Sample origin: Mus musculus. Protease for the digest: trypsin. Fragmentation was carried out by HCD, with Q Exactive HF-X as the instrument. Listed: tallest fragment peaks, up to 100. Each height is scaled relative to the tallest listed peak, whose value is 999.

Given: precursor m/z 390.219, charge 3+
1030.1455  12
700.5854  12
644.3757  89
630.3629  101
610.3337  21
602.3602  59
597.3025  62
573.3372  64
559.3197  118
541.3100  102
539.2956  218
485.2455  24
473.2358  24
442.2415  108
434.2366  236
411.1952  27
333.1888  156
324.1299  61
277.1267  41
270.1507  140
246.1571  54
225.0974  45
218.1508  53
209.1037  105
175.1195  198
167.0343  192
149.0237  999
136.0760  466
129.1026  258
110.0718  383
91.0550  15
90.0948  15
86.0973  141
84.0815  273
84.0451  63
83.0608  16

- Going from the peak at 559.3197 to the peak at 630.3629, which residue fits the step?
  A difference of 71.0432 is observed; it matches alanine (A), residue mass 71.0371.

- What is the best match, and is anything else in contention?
  1) SLRTTAPSHAK [near certain, 99%]

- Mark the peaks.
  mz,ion
218.1508,y(2)
442.2415,y(4)
539.2956,y(5)
270.1507,y(5)++
610.3337,y(6)
541.3100,y(10)++
559.3197,b(5)
630.3629,b(6)
129.1026,y(1)-H2O
602.3602,a(6)
84.0815,Imm-K-NH3
86.0973,Imm-L/I
110.0718,Imm-H

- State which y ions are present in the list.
  y2, y4, y5, y6 and y10.